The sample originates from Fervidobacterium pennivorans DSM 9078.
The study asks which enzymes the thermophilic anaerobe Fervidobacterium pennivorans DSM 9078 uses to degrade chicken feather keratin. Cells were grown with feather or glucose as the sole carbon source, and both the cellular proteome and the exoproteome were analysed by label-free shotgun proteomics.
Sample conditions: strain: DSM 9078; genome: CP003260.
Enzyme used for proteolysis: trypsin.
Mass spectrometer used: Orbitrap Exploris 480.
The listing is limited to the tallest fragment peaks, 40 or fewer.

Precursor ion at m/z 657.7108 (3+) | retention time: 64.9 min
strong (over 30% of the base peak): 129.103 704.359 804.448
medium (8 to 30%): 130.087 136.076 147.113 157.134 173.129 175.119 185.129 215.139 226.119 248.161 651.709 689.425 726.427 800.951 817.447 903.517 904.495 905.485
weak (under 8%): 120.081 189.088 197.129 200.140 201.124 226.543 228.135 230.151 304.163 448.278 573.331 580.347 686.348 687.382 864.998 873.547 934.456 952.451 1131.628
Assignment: ELKNLLDNKVDLQSITK [almost certain]
Calculated monoisotopic mass: 1970.1048 Da | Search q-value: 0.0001 | Species: Fervidobacterium pennivorans | Observed mass: 1970.111 Da | Order taken from the database: E1-L2, N4-L5, L6-D7, N8-K9, L12-Q13, S14-I15
Interpreted peaks: y1 at 147.113; y2 at 248.161; y4 at 448.278; y6 at 689.425; y7 at 804.448; y8 at 903.517; y10 2+ at 573.331; y12 2+ at 687.382; y14 2+ at 800.951; y15 2+ at 864.998; y1-H2O at 129.103; y1-NH3 at 130.087; y2-H2O at 230.151; b5-H2O at 580.347; b16-NH3 2+ at 904.495; a2 at 215.139; precursor-H2O 3+ at 651.709; SI-CO internal at 173.129; NL-CO internal at 200.140; SI internal at 201.124; NL internal at 228.135